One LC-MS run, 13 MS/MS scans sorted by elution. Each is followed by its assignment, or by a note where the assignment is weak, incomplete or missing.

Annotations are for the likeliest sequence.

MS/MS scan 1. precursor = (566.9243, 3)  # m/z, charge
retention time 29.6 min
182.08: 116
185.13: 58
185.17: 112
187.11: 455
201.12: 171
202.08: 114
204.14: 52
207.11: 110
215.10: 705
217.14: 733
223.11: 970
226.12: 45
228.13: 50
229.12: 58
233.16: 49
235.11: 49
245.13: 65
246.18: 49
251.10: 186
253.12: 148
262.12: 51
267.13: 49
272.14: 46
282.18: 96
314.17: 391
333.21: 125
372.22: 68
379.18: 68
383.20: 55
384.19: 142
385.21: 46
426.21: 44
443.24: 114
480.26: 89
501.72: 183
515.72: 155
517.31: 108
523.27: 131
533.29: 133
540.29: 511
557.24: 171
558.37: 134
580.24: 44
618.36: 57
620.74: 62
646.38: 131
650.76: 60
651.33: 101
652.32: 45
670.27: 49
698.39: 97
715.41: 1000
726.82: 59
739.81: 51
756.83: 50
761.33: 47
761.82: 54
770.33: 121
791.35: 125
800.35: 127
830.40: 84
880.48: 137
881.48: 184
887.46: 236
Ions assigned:
y4: 443.24
y5: 540.29
y11²⁺: 650.76
y13²⁺: 756.83
y14²⁺: 800.35
b2: 187.11
y2-NH3: 272.14
y4-NH3: 426.21
y5-NH3: 523.27
y14-H2O²⁺: 791.35
b3-H2O: 282.18
Sequence: VSLVYGQMNEPPGNR with a calcium ion in place of two protons (+37.947 Da); the site is not settled (tentative)

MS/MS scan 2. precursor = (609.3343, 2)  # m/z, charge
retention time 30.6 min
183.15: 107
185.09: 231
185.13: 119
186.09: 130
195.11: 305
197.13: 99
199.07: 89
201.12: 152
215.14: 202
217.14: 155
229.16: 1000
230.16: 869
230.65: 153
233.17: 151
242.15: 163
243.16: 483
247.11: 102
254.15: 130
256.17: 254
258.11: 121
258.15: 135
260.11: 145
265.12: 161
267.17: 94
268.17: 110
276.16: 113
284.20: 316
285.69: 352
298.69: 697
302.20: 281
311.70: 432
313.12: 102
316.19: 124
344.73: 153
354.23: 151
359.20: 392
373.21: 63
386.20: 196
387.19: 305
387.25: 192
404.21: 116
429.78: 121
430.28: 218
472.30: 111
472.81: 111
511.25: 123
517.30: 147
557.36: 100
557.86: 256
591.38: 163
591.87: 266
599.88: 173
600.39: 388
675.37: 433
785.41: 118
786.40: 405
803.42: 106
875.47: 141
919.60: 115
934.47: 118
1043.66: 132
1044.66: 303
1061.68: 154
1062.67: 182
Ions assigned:
y2: 276.16
y3: 404.21
y4: 517.30
y6: 675.37
y7: 803.42
y8: 934.47
b3: 284.20
y2-H2O: 258.15
y3-H2O: 386.20
y3-NH3: 387.19
y7-H2O: 785.41
y7-NH3: 786.40
Sequence: LGLMQGTLQEK (confident)

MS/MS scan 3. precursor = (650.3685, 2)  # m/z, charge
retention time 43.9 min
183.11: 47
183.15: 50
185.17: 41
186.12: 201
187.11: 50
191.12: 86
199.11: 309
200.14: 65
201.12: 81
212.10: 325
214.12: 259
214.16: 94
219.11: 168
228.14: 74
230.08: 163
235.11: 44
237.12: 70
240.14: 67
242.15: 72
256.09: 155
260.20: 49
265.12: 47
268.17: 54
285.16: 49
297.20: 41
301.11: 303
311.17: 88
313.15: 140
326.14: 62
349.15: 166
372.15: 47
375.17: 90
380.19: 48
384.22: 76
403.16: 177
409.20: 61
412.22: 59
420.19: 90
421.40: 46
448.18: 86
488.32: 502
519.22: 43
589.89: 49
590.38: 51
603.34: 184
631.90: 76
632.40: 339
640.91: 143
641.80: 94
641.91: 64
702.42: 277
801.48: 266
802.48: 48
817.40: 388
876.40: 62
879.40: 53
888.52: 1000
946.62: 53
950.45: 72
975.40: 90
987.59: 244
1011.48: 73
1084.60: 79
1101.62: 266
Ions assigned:
y4: 488.32
y5: 603.34
y6: 702.42
y7: 801.48
y8: 888.52
y9: 987.59
y10: 1101.62
b2: 199.11
b3: 313.15
b4: 412.22
y10-NH3: 1084.60
a3: 285.16
a4: 384.22
PNV internal: 311.17
Sequence: TPNVSVVDLTVR (confident)

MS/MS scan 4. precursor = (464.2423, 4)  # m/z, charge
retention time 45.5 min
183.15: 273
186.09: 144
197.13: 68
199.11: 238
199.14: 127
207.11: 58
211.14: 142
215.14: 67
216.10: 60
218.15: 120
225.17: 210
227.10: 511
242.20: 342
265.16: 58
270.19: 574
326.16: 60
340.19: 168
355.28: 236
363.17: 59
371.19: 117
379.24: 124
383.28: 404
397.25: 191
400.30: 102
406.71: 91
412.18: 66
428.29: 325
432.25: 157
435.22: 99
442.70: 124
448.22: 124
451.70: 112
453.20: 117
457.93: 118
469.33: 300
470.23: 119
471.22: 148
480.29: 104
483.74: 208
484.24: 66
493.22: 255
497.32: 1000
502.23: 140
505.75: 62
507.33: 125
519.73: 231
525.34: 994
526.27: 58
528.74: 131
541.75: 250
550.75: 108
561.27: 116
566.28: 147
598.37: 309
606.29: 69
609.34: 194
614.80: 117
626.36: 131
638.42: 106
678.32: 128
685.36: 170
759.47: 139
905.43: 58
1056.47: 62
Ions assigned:
y11²⁺: 566.28
y12²⁺: 614.80
b2: 270.19
b3: 383.28
b4: 497.32
b5: 626.36
y12-NH3²⁺: 606.29
b4-NH3: 480.29
b5-NH3: 609.34
a2: 242.20
a3: 355.28
a4: 469.33
a5: 598.37
Sequence: RIINEPTAAALAYGLDK, carrying a calcium ion in place of two protons (+37.947 Da) at an undetermined site (doubtful)

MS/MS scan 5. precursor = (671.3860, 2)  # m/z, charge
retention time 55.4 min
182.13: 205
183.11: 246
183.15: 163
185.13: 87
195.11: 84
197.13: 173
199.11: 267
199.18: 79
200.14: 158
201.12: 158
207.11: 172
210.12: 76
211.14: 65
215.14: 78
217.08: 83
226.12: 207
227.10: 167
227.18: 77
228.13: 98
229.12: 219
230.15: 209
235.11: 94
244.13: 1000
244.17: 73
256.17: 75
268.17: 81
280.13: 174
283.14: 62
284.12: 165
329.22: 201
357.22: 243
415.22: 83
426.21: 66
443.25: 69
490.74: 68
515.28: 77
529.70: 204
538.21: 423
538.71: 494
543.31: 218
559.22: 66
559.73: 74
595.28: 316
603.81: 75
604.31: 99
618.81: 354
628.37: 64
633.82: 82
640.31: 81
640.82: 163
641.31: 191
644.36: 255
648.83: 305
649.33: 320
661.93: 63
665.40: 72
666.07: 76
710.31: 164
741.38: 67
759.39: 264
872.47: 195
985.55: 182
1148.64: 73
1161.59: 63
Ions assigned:
y4: 415.22
y5: 543.31
y6: 644.36
y7: 759.39
y8: 872.47
y9: 985.55
b3: 244.13
b4: 357.22
y7-H2O: 741.38
b3-H2O: 226.12
a4: 329.22
AAI internal: 256.17
GPE internal: 284.12
LLDT internal: 443.25
Sequence: TAAILLDTKGPEI (confident)

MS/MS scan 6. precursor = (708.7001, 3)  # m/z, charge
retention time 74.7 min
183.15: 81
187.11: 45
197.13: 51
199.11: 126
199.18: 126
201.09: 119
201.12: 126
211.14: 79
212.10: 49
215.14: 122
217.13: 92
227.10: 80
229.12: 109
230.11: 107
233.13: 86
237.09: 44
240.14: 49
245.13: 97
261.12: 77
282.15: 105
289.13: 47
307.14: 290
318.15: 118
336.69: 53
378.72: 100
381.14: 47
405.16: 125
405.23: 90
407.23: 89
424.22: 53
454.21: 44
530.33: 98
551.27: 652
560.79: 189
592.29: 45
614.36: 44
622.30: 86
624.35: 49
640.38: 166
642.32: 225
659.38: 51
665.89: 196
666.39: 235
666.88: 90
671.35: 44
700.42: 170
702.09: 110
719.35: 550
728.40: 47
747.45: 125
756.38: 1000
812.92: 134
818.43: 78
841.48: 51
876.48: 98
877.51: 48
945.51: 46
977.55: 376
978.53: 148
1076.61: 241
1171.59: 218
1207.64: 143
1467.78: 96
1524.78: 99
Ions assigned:
y3: 407.23
y6: 747.45
y7: 876.48
y8: 977.55
y9: 1076.61
y10: 1207.64
y12: 1467.78
y13: 1524.78
y5-NH3: 659.38
Sequence: GIGGSDLGPYMVTEALRPYK (fairly confident)

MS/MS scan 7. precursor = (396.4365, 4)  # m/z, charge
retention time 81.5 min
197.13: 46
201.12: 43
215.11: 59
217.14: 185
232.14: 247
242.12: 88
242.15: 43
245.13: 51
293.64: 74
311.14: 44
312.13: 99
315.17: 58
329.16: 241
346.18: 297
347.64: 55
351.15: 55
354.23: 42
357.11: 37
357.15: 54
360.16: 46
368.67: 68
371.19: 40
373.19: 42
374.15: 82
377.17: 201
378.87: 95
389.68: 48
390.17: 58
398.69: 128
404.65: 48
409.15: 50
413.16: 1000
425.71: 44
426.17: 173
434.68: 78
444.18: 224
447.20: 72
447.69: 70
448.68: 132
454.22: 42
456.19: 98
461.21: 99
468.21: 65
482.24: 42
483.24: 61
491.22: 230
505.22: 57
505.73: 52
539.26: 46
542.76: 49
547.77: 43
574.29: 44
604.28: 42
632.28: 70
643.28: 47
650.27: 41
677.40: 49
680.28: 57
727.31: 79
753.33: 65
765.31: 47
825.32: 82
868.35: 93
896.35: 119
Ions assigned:
y2: 232.14
y3: 346.18
y4: 461.21
y5: 574.29
y8²⁺: 456.19
y9²⁺: 505.73
b2: 245.13
b3: 373.19
b7: 825.32
b8: 896.35
y2-NH3: 215.11
y3-NH3: 329.16
y4-NH3: 444.18
y7-NH3²⁺: 371.19
y8-H2O²⁺: 447.20
y8-NH3²⁺: 447.69
a2: 217.14
a8: 868.35
Sequence: MLQEAVDALLDNGR, carrying a calcium ion in place of two protons (+37.947 Da) at an undetermined site (fairly confident)

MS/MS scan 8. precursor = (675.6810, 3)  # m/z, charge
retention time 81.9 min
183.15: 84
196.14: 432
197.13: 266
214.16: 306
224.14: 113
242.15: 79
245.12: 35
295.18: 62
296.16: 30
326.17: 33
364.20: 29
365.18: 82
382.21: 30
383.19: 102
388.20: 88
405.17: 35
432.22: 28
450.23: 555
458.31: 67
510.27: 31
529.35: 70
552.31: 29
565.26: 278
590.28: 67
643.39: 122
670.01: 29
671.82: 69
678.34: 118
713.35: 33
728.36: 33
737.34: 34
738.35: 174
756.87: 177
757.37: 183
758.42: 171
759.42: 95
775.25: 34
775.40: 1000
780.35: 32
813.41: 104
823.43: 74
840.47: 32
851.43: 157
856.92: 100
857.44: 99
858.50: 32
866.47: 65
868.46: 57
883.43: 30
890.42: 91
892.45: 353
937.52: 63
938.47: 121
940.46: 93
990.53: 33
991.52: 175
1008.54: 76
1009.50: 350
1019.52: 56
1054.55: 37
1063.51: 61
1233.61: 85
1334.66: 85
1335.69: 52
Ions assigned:
y4: 450.23
y5: 565.26
y6: 678.34
y7: 775.40
y7²⁺: 388.20
y11²⁺: 590.28
y12²⁺: 671.82
y13²⁺: 728.36
y14²⁺: 756.87
y15²⁺: 813.41
y16²⁺: 856.92
y17²⁺: 892.45
b2: 242.15
y2-NH3: 245.12
y4-H2O: 432.22
y17-H2O²⁺: 883.43
b2-H2O: 224.14
b3-H2O: 295.18
b3-NH3: 296.16
b4-H2O: 382.21
b4-NH3: 383.19
b6-H2O: 552.31
b12-NH3: 1233.61
a2: 214.16
prec-NH3³⁺: 670.01
PLD internal: 326.17
PAVD[+21.9819] internal: 405.17
Sequence: QIASLGIYPAVDPLDSTSR + a sodium ion in place of a proton (+21.982 Da) (site open) (fairly confident)

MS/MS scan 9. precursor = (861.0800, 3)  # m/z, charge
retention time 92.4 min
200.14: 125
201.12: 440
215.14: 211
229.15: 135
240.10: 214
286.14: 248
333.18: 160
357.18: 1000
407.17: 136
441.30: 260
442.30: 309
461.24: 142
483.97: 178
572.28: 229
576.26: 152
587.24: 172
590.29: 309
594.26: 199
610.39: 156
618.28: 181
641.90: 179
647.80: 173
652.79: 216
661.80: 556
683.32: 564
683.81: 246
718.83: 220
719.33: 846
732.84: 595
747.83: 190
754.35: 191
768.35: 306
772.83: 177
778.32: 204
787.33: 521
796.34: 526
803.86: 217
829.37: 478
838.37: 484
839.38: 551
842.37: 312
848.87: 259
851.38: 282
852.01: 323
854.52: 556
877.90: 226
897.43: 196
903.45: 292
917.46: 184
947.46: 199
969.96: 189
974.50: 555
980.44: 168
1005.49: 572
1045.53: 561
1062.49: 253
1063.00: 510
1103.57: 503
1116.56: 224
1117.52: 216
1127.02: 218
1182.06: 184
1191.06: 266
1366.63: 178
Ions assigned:
y4: 461.24
y5: 590.29
y6: 719.33
y8: 903.45
y9: 974.50
y10: 1045.53
y11: 1116.56
y21²⁺: 1063.00
y22²⁺: 1127.02
y23²⁺: 1191.06
b2: 201.12
y5-H2O: 572.28
y15-H2O²⁺: 747.83
y23-H2O²⁺: 1182.06
Sequence: VTQQNASLVQESAAAAAALEEQASR with a potassium ion in place of a proton (+37.956 Da); the site is not settled (tentative)

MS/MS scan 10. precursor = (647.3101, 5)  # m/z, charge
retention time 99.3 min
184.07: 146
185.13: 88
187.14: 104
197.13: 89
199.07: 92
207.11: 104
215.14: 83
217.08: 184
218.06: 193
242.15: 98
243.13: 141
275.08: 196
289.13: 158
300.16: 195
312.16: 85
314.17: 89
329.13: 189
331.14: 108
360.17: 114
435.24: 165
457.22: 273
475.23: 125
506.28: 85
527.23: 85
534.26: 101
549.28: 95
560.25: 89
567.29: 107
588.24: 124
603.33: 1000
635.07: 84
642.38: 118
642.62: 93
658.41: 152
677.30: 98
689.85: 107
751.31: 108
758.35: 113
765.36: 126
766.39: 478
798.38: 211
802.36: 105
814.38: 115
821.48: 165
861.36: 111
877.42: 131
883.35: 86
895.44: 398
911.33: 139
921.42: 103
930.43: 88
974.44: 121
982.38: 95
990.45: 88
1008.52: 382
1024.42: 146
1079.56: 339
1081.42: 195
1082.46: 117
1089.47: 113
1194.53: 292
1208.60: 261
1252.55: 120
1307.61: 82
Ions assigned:
y3: 435.24
y4: 506.28
y5: 603.33
y6: 766.39
y7: 895.44
y8: 1008.52
y9: 1079.56
y10: 1208.60
y12²⁺: 689.85
y14²⁺: 798.38
b7: 758.35
b8: 921.42
b10: 1194.53
b11: 1307.61
y7-H2O: 877.42
AL internal: 185.13
TL-CO internal: 187.14
TL-H2O internal: 197.13
DT-H2O internal: 199.07
TL internal: 215.14
DT internal: 217.08
GC[+57.0215] internal: 218.06
LE internal: 243.13
GC[+57.0215]G internal: 275.08
C[+57.0215]K internal: 289.13
GLE internal: 300.16
LEA internal: 314.17
PAC[+57.0215] internal: 329.13
LGC[+57.0215] internal: 331.14
AC[+57.0215]K internal: 360.17
PAC[+57.0215]K internal: 457.22
Sequence: VAYDTAHYC[+57.0215]LLDTLGC[+57.0215]GLEALEYPAC[+57.0215]KK selected as M+1 (confident)

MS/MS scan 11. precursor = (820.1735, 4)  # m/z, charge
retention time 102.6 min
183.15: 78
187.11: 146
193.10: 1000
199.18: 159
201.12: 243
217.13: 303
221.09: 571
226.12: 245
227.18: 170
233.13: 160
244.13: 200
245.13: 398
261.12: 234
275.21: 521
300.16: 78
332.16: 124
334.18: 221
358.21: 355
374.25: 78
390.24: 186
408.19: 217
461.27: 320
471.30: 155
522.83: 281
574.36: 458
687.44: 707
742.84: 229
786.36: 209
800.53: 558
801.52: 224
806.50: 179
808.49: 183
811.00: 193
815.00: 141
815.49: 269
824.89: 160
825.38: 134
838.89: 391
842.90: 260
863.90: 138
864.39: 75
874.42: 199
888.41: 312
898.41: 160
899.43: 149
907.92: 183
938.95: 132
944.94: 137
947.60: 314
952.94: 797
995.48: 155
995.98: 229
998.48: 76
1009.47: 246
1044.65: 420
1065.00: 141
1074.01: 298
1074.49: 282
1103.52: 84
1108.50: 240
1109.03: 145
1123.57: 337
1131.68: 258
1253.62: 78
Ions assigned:
y2: 275.21
y3: 390.24
y4: 461.27
y5: 574.36
y6: 687.44
y7: 800.53
y8: 947.60
y9: 1044.65
y9²⁺: 522.83
y10: 1131.68
b2: 221.09
b3: 334.18
b15²⁺: 838.89
b16²⁺: 888.41
b17²⁺: 952.94
b19²⁺: 1074.01
y3-NH3²⁺: 187.11
b19-H2O²⁺: 1065.00
a2: 193.10
IL-CO internal: 199.18
LS internal: 201.12
PF-CO internal: 217.13
IL internal: 227.18
PY-CO internal: 233.13
DK internal: 244.13
PF internal: 245.13
PY internal: 261.12
AVE internal: 300.16
SPF internal: 332.16
PFI internal: 358.21
FIL internal: 374.25
PYF internal: 408.19
PFIL internal: 471.30
Sequence: GYLSPYFINKPETGAVELESPFILLADKK with a calcium ion in place of two protons (+37.947 Da) (unlocalised) (fairly confident)

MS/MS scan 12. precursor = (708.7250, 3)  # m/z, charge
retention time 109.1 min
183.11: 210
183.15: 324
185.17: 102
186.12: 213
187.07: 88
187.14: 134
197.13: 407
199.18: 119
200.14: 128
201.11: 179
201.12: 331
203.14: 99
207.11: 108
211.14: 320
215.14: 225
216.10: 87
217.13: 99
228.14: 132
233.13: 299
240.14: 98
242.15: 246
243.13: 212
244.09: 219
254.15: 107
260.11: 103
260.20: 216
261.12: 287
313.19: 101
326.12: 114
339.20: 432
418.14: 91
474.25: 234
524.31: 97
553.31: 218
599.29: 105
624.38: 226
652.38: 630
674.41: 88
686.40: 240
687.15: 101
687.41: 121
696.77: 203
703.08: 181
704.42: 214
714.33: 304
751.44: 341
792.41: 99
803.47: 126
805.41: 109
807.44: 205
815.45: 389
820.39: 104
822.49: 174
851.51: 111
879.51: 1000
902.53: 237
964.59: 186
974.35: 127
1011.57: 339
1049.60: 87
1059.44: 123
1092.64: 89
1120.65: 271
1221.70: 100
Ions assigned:
y2: 203.14
b5: 553.31
b6: 652.38
b7: 751.44
b8: 822.49
b9: 879.51
b11: 1049.60
b12: 1120.65
b15²⁺: 792.41
y3-H2O: 313.19
y5-NH3: 524.31
b4-NH3²⁺: 240.14
a6: 624.38
a9: 851.51
VAG internal: 228.14
AGI internal: 242.15
PIQ internal: 339.20
Sequence: REPLGVVAGIGAWNYPIQIA (fairly confident)

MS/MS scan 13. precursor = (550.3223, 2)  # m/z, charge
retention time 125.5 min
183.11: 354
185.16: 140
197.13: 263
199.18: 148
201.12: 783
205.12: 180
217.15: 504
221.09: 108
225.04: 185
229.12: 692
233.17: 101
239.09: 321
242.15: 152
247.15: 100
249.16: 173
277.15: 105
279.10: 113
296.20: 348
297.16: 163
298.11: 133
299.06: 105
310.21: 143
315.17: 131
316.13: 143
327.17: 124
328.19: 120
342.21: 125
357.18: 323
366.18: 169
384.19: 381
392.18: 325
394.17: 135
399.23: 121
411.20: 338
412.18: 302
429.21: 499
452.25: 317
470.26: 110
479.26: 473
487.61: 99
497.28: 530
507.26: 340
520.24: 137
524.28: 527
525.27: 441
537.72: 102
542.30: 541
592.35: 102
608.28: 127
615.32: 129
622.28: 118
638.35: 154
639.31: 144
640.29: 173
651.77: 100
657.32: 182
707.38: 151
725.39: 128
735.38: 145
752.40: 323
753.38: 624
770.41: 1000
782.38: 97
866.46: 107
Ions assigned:
y2: 217.15
b5: 429.21
b6: 542.30
b8: 770.41
b5-H2O: 411.20
b5-NH3: 412.18
b6-H2O: 524.28
b6-NH3: 525.27
b7-NH3: 638.35
b8-H2O: 752.40
b8-NH3: 753.38
b9-NH3: 866.46
NSL-H2O internal: 297.16
NSL internal: 315.17
GGNS internal: 316.13
DLV internal: 328.19
Sequence: LGGNSLLDLVV (leaning)

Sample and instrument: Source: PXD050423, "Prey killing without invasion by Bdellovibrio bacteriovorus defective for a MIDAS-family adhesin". Proteomics of empty E. coli prey bdelloplasts left after predation by a Bdellovibrio bacteriovorus mutant lacking the MIDAS adhesin gene bd0875. The aim was to show that predator proteins secreted during failed invasion remain in the dead prey. A single enriched sample was analysed. Urea denaturation, TCEP reduction, chloroacetamide alkylation, LysC and trypsin digestion, C18 stage-tip desalting; nanoLC (C18, 120 min gradient) on Q Exactive, DDA, HCD. Experimental condition: organism: Escherichia coli prey with Bdellovibrio bacteriovorus predator; strain: B. bacteriovorus HD100 Δbd0875 on E. coli S17-1; material: empty bdelloplasts enriched by Percoll gradient; genotype: predator deletion of bd0875 (MIDAS adhesin). Digestion protease: trypsin. The fragmentation method was HCD, and the measurements were made on Q Exactive.